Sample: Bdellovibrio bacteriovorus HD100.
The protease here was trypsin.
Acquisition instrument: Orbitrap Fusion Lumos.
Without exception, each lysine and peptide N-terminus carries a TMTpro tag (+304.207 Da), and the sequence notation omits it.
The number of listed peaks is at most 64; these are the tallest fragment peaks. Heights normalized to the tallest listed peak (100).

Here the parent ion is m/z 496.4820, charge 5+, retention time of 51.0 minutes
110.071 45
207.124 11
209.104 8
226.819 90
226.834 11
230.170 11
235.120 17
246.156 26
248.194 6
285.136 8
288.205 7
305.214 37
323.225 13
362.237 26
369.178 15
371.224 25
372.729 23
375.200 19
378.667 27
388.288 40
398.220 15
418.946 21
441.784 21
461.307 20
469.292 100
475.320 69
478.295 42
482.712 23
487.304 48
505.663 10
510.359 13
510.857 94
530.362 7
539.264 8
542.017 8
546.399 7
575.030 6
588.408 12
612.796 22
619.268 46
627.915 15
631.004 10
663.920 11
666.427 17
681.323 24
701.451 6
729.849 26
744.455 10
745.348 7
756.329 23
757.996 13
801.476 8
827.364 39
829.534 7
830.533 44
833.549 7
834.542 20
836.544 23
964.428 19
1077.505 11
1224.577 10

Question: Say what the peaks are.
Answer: 246.156 (y2) | 375.200 (y3) | 619.268 (y5) | 756.329 (y6) | 378.667 (y6^2) | 827.364 (y7) | 964.428 (y8) | 482.712 (y8^2) | 1077.505 (y9) | 539.264 (y9^2) | 1224.577 (y10) | 612.796 (y10^2) | 681.323 (y11^2) | 729.849 (y12^2) | 631.004 (y13^3) | 362.237 (b1) | 475.320 (b2) | 588.408 (b3) | 510.857 (b4^2) | 627.915 (b6^2) | 418.946 (b6^3) | 701.451 (b7^2) | 757.996 (b8^2) | 505.663 (b8^3) | 575.030 (b10^3) | 207.124 (internal-PH-CO) | 209.104 (internal-HA) | 235.120 (internal-PH) | 285.136 (internal-HF) | 398.220 (internal-HFL) | 530.362 (internal-KP) | 546.399 (internal-IK) | 110.071 (Imm-H) | 305.214 (cleaved tag)

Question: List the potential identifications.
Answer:
  GIIKPHFLHAHEDEAR - 99%

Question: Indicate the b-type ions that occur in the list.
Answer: b1, b2, b3, b4, b6, b7, b8 and b10.

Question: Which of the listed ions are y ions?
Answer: y2, y3, y5, y6, y7, y8, y9, y10, y11, y12 and y13.

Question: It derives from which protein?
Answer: Microcin C7 self-immunity protein (mccF, Q6MLQ7), residues 45 to 60.